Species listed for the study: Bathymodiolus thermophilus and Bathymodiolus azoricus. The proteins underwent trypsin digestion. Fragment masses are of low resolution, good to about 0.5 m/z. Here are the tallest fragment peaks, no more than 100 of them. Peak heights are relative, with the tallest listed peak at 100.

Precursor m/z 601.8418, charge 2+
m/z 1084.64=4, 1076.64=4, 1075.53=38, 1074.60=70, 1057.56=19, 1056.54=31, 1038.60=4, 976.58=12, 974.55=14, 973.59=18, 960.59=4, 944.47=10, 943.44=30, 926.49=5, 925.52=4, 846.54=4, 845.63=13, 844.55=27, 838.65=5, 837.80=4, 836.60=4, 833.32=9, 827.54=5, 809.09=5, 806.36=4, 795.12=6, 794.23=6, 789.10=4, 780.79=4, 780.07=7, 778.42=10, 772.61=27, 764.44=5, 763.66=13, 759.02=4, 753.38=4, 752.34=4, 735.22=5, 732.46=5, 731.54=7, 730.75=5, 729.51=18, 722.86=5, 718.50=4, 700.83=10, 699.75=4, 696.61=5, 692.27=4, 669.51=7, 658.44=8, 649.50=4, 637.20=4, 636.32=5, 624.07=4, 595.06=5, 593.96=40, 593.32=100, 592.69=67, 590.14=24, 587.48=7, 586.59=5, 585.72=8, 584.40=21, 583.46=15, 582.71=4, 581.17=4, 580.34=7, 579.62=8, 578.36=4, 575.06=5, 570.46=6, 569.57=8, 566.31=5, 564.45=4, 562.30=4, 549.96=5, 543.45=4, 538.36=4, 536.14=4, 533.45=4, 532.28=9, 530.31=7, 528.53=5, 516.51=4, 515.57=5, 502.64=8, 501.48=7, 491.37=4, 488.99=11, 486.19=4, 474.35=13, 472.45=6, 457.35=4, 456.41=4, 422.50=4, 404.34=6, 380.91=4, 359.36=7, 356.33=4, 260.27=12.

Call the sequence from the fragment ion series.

The precursor at m/z 601.8418 with charge 2+ has a neutral mass of 1201.669 Da.

y ladder, read from the C-terminal end, beginning with water plus a proton (19.018):
y2 260.27: +241.25 = perhaps K/Q + L/I (order unknown)
y3 359.36: +99.09 = V
y4 472.45: +113.09 = L/I
y5 658.44: +185.99 = W
y6 729.51: +71.07 = A
y7 844.55: +115.04 = D
y8 973.59: +129.04 = E
y9 1074.60: +101.01 = T
The gap from the last y ion to the whole peptide (MH+) is 128.08, which corresponds to K/Q

b ladder, read from the N-terminal end, beginning with a proton (1.007):
b? 474.35: +473.34 = an unassigned stretch
b? 943.44: +469.09 = an unassigned stretch
b? 1056.54: +113.10 = L/I
Remaining mass between the last b ion and MH+ - H2O: 128.13 = K/Q

Answer: the peptide is KTEDAWLVLK, with calculated mass 1201.671 Da. These steps cannot tell L from I or K from Q.

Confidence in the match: 0.99
Annotated peaks: 260.27 y2, 359.36 y3, 472.45 y4, 658.44 y5, 729.51 y6, 844.55 y7, 973.59 y8, 1074.60 y9, 474.35 b4, 943.44 b8, 1056.54 b9, 925.52 b8-H2O, 926.49 b8-NH3, 1038.60 b9-H2O, 593.32 prec-H2O++, 845.63 y7 M+1, 944.47 b8 M+1, 974.55 y8 M+1, 1075.53 y9 M+1